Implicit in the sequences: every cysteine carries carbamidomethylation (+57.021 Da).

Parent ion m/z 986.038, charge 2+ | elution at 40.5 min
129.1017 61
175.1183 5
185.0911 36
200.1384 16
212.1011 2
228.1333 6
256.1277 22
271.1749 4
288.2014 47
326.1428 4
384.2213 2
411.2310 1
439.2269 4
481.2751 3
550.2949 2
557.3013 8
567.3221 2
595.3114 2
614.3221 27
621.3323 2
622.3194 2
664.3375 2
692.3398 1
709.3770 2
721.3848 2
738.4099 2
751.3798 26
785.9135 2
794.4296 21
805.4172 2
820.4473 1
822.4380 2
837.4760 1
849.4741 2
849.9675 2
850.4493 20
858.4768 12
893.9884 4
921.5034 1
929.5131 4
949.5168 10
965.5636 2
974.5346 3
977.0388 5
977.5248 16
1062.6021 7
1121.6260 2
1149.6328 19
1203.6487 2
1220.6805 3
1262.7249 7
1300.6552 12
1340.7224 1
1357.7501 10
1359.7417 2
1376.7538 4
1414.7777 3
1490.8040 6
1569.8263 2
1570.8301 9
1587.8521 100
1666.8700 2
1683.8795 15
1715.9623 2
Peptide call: [+42.0106]-AAAKPNNLSLVVHGPGDLR
Conf.: secure, 99%
Also possible: none
PTMs: acetylation on the N-terminus | Molecular formula: C86H143N27O26 | Theoretical neutral mass: 1970.0698 Da | Intensity explained: 83% | Backbone bonds with an ion: 16 of 18 | Species: Homo sapiens | Precursor neutral mass: 1970.061 Da
Explained peaks:
mz,ion
1587.8521,y15
288.2014,y2
185.0911,b2
614.3221,y6
751.3798,y7
256.1277,b3
794.4296,y15^2
850.4493,y8
1149.6328,y11
200.1384,int AK
977.5248,precursor-NH3^2
1683.8795,b17
858.4768,y16^2
949.5168,y9
1357.7501,b13
1570.8301,y15-NH3
557.3013,y5
1262.7249,y12
1062.6021,y10
228.1333,a3
1490.8040,y14
175.1183,y1
977.0388,precursor-H2O^2
1376.7538,y13
893.9884,y17^2
326.1428,int PNN
271.1749,y2-NH3
929.5131,y18^2
439.2269,int PNNL
481.2751,b5
1414.7777,b14
849.9675,y16-NH3^2
805.4172,b8-NH3
1121.6260,b11
822.4380,b8
384.2213,b4
567.3221,a6
212.1011,int PN
849.4741,y16-H2O^2
1359.7417,y13-NH3
595.3114,b6
785.9135,y15-NH3^2
411.2310,int AKPN
1340.7224,b13-NH3

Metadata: Sample organism: Homo sapiens. MS/MS fragmentation: HCD.